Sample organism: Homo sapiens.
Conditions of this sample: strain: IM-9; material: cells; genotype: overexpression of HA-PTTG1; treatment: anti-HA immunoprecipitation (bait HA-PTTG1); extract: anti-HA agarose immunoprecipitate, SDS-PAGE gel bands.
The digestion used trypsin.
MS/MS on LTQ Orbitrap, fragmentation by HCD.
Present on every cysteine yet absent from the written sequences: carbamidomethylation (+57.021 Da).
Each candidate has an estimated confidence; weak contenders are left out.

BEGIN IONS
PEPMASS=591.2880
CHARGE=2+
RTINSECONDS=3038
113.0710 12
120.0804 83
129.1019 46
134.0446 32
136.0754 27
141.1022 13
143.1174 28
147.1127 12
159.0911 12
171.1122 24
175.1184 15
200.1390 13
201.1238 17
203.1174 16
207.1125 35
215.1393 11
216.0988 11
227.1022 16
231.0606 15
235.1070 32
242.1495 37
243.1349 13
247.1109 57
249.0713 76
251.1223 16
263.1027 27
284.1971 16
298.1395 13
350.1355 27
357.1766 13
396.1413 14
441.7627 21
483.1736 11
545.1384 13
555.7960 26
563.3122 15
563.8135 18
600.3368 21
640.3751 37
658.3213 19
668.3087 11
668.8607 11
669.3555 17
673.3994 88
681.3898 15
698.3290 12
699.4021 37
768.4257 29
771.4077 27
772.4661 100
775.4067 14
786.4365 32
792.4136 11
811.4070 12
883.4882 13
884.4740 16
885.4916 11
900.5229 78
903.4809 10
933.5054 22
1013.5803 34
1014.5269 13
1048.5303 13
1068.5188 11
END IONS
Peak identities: 134.0446 -> y1+ +D, 249.0713 -> y2+ +D, 396.1413 -> y3+ +F, 483.1736 -> y4+ +S, 600.3368 -> b6+, 699.4021 -> b7+ +V, 786.4365 -> b8+ +S, 933.5054 -> b9+ +F, 1048.5303 -> b10+ +D, 231.0606 -> y2-H2O+, 681.3898 -> b7-H2O+, 768.4257 -> b8-H2O+, 350.1355 -> int. SFD, 120.0804 -> immonium F
Candidates:
  LKGEATVSFDD	0.98
PTMs: none
Elemental formula: C51H80N12O20
Calculated monoisotopic mass: 1180.5612 Da
Error: +0.2 ppm
Bonds covered: 5 of 10
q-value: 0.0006
Protein: RNA-binding protein FUS (FUS, P35637)
Position in protein: 333-343
Species: Homo sapiens